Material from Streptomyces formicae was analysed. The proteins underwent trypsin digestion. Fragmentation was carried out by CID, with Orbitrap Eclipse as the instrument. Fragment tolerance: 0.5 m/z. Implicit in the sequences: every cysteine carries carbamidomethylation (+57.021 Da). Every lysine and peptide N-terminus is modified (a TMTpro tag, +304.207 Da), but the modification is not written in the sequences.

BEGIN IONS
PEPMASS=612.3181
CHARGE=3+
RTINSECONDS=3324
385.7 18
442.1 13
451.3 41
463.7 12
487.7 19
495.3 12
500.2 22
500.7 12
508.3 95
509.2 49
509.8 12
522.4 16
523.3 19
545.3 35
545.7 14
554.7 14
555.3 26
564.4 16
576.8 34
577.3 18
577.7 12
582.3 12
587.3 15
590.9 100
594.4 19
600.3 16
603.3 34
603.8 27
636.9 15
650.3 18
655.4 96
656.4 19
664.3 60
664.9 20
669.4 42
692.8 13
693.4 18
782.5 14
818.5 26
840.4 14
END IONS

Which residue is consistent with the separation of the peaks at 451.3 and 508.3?
The residue matching the gap of 57.0 is glycine (G), residue mass 57.0.

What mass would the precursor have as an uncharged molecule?
1833.932 Da, where the mass equals 3 times (m/z − 1.00728).

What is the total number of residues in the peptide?
It has 10 residues.

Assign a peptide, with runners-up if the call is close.
NHVDSCYFGK
Posterior probability: 99%

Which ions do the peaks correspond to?
385.7  b4²⁺
451.3  y1
508.3  y2
590.9  y7²⁺ or b7²⁺
655.4  y3 or b3
664.3  b8²⁺
692.8  b9²⁺
818.5  y4

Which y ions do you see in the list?
y1, y2 and y4.

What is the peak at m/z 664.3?
m/z 664.3 is b8²⁺: the first 8 residues (NHVDSCYF), charge 2+.

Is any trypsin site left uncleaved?
No missed cleavages.

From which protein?
Tellurium resistance protein TerD (KY5_1814, A0A291Q5E9), residues 283 to 292.